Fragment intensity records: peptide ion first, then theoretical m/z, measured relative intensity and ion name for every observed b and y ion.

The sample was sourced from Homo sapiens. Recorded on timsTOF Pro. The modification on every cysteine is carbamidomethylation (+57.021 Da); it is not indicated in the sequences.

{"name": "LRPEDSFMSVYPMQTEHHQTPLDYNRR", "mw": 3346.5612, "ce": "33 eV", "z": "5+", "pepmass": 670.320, "peakList": [[270.192, 42, "b2"], [304.667, 45, "y4²⁺"], [349.677, 43, "b6²⁺"], [467.249, 22, "y7²⁺"], [532.247, 60, "b9²⁺"], [608.326, 56, "y4"], [611.315, 27, "b5"], [650.331, 36, "y10²⁺"], [698.347, 35, "b6"], [718.861, 39, "y11²⁺"], [723.353, 10, "y5"], [777.360, 11, "b13²⁺"], [783.382, 37, "y12²⁺"], [833.906, 4, "y13²⁺"], [836.437, 20, "y6"], [845.415, 100, "b7"], [933.490, 23, "y7"], [963.455, 55, "y15²⁺"], [976.456, 23, "b8"], [1011.982, 49, "y16²⁺"], [1063.488, 19, "b9"], [1162.556, 18, "b10"]]}

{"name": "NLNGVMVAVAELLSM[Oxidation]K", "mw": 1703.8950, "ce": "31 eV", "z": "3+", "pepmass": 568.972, "peakList": [[294.148, 100, "y2"], [381.180, 88, "y3"], [489.270, 62, "y9²⁺"], [494.264, 70, "y4"], [498.267, 10, "b5"], [736.391, 94, "y6"], [739.391, 74, "y14²⁺"], [799.413, 78, "b8"]]}

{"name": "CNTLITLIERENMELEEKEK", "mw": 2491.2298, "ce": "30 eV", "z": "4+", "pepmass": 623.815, "peakList": [[276.155, 54, "y2"], [376.129, 30, "b3"], [388.213, 48, "y6²⁺"], [404.250, 16, "y3"], [452.735, 54, "y7²⁺"], [489.213, 43, "b4"], [518.255, 58, "y8²⁺"], [533.293, 23, "y4"], [602.297, 33, "b5"], [662.336, 45, "y5"], [717.848, 49, "y11²⁺"], [775.420, 42, "y6"], [782.370, 69, "y12²⁺"], [816.428, 14, "b7"], [838.912, 100, "y13²⁺"], [895.454, 67, "y14²⁺"], [904.462, 35, "y7"], [945.977, 24, "y15²⁺"], [1002.520, 50, "y16²⁺"], [1149.546, 37, "y9"]]}

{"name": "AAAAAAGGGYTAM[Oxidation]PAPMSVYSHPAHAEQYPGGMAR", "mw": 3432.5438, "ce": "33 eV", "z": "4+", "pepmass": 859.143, "peakList": [[356.193, 22, "b5"], [427.230, 57, "b6"], [540.251, 40, "y10²⁺"], [541.273, 53, "b8"], [761.354, 38, "y14²⁺"], [1093.499, 100, "y20²⁺"], [1178.036, 76, "b25²⁺"], [1384.643, 16, "y13"]]}

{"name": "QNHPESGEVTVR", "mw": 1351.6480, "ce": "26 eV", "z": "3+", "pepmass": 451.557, "peakList": [[375.235, 52, "y3"], [380.168, 65, "b3"], [474.303, 70, "y4"], [540.241, 72, "b10²⁺"], [603.346, 19, "y5"], [660.367, 100, "y6"], [747.400, 56, "y7"], [750.317, 40, "b7"], [876.442, 34, "y8"], [973.495, 23, "y9"]]}

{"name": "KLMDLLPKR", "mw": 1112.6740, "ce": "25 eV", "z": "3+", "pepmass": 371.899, "peakList": [[303.214, 62, "y2"], [373.227, 29, "b3"], [400.267, 100, "y3"], [488.254, 55, "b4"], [513.351, 18, "y4"], [601.338, 37, "b5"], [626.435, 45, "y5"], [741.462, 42, "y6"], [872.502, 5, "y7"]]}